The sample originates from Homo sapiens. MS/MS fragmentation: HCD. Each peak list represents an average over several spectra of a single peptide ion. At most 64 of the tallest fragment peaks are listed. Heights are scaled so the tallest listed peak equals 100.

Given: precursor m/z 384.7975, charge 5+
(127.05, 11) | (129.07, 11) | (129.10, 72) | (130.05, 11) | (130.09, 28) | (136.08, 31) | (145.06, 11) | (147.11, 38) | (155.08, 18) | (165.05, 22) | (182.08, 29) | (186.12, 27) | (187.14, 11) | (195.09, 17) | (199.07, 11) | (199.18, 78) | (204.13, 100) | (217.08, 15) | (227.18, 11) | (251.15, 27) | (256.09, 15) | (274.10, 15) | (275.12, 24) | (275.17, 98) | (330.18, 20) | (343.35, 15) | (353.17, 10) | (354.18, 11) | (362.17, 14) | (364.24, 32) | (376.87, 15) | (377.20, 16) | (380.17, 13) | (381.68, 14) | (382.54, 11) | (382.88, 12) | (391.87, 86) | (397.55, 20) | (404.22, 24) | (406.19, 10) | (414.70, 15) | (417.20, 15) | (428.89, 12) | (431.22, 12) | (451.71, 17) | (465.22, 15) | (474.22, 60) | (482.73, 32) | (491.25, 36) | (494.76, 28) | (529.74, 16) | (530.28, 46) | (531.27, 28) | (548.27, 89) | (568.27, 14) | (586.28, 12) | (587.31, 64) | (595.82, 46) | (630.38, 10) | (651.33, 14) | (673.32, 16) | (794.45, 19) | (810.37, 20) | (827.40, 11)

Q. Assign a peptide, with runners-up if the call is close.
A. LIHHGVHHGANQAGSEAGK (confidence 0.99)

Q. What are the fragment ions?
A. internal GS-H2O at 127.05, internal GA at 129.07, y1-H2O at 129.10, y1-NH3 at 130.09, internal GS at 145.06, y1 at 147.11, y2-H2O at 186.12, internal HG at 195.09, internal SE-H2O at 199.07, a2 at 199.18, y2 at 204.13, internal SE at 217.08, b2 at 227.18, b4^2 at 251.15, internal GSE-H2O at 256.09, internal GSE at 274.10, internal HH at 275.12, y3 at 275.17, b9^3 at 330.18, b3 at 364.24, internal HGAN at 380.17, b11^3 at 391.87, y4 at 404.22, internal HHGV at 431.22, y5-NH3 at 474.22, y5 at 491.25, b9^2 at 494.76, y6 at 548.27, b11^2 at 587.31, b12^2 at 651.33, y14-NH3^2 at 673.32, b7 at 794.45

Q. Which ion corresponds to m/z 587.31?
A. m/z 587.31: b11^2, the first 11 residues (LIHHGVHHGAN), charge 2+.